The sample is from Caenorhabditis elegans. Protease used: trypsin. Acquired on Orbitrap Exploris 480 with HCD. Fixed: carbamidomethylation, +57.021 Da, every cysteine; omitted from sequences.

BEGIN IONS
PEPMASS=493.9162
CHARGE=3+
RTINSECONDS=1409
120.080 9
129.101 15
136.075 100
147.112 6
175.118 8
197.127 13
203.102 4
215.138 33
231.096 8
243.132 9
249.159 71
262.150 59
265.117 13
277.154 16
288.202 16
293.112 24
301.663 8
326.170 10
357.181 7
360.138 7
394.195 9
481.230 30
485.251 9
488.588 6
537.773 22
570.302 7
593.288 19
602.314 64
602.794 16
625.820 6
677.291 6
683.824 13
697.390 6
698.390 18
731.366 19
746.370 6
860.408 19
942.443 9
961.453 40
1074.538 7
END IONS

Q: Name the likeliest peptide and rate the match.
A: LYEITEEPKDSR
How sure: 0.99
Could also be: none found

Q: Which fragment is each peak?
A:
175.12	y1+
262.15	y2+
301.66	y5++
731.37	y6+
860.41	y7+
961.45	y8+
481.23	y8++
1074.54	y9+
537.77	y9++
683.82	y11++
277.15	b2+
357.18	y6-H2O++
593.29	y10-H2O++
249.16	a2+
197.13	int IT-H2O
203.10	int TE-CO
215.14	int IT
231.10	int TE
243.13	int EI
265.12	int YE-CO
293.11	int YE
360.14	int TEE
136.08	imm(Y)